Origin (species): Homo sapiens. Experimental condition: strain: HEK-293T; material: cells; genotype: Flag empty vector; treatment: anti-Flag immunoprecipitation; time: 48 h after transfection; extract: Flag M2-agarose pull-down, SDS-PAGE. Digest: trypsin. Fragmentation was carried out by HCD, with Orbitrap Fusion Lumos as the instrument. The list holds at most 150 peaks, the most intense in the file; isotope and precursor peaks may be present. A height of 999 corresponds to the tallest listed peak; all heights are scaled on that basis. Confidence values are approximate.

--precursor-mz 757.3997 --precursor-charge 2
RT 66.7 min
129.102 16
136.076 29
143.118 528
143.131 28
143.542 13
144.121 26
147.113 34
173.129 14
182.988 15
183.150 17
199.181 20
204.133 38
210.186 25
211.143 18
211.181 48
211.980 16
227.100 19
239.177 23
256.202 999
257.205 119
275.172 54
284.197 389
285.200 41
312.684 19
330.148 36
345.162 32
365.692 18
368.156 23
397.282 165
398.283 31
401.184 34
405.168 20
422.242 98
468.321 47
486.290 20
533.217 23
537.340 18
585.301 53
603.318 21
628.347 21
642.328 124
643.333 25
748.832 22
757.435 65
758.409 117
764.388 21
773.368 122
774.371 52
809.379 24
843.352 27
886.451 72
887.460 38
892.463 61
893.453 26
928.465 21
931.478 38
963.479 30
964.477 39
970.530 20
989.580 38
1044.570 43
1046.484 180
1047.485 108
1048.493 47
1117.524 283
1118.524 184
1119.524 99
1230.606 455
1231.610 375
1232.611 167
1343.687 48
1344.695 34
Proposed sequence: (cam)-LILAC(cam)IMGYFAGK
Chance of being right: 85%
Mods: carbamidomethylation on the N-terminus and carbamidomethylation on C5; Elemental formula: C70H112N16O17S2; Theoretical neutral mass: 1512.7833 Da; Error: +1.0 ppm; Bonds covered: 12 of 12; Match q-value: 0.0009; Source protein: OCIA domain-containing protein 1 (OCIAD1, Q9NX40); Protein positions: 79-91; Protein's organism: Homo sapiens; Measured neutral mass: 1512.785 Da; Residues whose order the peaks leave open: none
Peak assignments: y1 = 147.113, y2 = 204.133, y3 = 275.172, y4 = 422.242, y5 = 585.301, y6 = 642.328, y7 = 773.368, y8 = 886.451, y9 = 1046.484, y10 = 1117.524, y11 = 1230.606, y12 = 1343.687, b2 = 284.197, b3 = 397.282, b4 = 468.321, b5 = 628.347, y1-H2O = 129.102, a1 = 143.118, a2 = 256.202, LAC(cam) internal = 345.162, Y immonium = 136.076, a1 isotope = 144.121, a2 isotope = 257.205, b2 isotope = 285.200, b3 isotope = 398.283, y6 isotope = 643.333, y7 isotope = 774.371, y8 isotope = 887.460, y9 isotope = 1047.485, y9 2nd isotope = 1048.493, y10 isotope = 1118.524, y10 2nd isotope = 1119.524, y11 isotope = 1231.610, y11 2nd isotope = 1232.611, y12 isotope = 1344.695